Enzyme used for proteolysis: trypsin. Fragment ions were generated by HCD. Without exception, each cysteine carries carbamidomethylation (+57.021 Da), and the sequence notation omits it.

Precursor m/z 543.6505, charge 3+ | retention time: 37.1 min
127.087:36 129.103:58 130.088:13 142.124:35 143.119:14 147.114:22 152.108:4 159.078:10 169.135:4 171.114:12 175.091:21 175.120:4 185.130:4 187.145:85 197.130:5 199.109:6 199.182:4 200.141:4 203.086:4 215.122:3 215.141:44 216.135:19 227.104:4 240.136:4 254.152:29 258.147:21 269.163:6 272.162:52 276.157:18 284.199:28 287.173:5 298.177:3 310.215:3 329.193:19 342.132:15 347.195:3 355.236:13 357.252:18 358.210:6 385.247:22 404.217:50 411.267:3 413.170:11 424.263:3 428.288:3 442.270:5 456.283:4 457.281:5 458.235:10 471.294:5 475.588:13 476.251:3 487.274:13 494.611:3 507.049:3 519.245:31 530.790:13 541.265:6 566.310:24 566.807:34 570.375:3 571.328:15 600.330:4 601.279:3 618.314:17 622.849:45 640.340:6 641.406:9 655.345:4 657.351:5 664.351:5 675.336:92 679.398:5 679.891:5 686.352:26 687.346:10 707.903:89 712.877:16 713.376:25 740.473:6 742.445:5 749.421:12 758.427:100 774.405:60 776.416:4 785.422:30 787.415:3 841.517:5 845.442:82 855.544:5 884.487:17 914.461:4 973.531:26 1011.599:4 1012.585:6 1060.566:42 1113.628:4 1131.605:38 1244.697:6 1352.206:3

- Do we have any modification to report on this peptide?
  No reportable modification.

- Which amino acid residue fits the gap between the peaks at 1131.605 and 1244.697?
  The gap comes to 113.092. The residue that fits is leucine or isoleucine (L/I), residue mass 113.084.

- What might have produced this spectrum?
  1. ITGLLASKAVGVDGAEK (prob. 0.99)

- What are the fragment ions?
  y1	147.114
y2	276.157
y3	347.195
y4	404.217
y5	519.245
y6	618.314
y7	675.336
y8	774.405
y9	845.442
y10	973.531
y10(2+)	487.274
y11	1060.566
y11(2+)	530.790
y12	1131.605
y12(2+)	566.310
y13	1244.697
y13(2+)	622.849
y14(2+)	679.398
y15(2+)	707.903
y16(2+)	758.427
b2	215.141
b3	272.162
b4	385.247
y1-H2O	129.103
y1-NH3	130.088
y2-H2O	258.147
y16-H2O(2+)	749.421
b2-H2O	197.130
b3-H2O	254.152
a2	187.145
a4	357.252
int. GL-CO	143.119
int. TG	159.078
int. GL	171.114
int. LA	185.130
int. KA	200.141
int. SK	216.135
int. ASK-H2O	269.163
int. GLL	284.199
int. ASK	287.173
int. GLLA	355.236
int. ASKA	358.210
y12(2+)+i	566.807